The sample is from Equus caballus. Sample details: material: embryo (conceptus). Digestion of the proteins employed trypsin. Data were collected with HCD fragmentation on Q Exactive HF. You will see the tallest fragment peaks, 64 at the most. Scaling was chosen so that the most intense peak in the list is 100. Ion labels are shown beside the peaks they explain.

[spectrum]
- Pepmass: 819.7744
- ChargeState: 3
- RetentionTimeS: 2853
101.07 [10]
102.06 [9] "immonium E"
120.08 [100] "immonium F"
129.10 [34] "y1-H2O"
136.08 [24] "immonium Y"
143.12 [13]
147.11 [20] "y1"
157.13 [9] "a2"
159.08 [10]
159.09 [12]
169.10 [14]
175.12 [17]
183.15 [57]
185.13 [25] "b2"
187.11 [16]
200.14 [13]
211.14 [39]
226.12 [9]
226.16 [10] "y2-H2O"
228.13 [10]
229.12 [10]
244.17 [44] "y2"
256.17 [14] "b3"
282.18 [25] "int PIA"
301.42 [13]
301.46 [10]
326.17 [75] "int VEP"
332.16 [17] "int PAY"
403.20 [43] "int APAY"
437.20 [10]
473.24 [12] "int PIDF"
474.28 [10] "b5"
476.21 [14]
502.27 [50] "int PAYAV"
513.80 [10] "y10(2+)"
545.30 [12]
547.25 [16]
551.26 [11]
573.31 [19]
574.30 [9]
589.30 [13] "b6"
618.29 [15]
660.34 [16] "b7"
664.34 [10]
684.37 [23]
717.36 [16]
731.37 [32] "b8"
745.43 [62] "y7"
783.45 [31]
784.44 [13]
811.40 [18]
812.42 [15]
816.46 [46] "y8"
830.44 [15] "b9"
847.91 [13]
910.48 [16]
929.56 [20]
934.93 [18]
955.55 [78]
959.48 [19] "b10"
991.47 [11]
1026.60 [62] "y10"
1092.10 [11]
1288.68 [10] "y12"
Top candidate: IAAFADAAVEPIDFPIAPAYAVPK (prob. 0.99)
Mods: none
Mass error: +0.9 ppm
Cleavages seen: 14 of 23
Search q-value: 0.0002
Precursor neutral mass: 2456.301 Da
Residues whose order the peaks leave open: I1-A2, F4-A5, P11-I12, D13-F14, P15-I16, P18-V22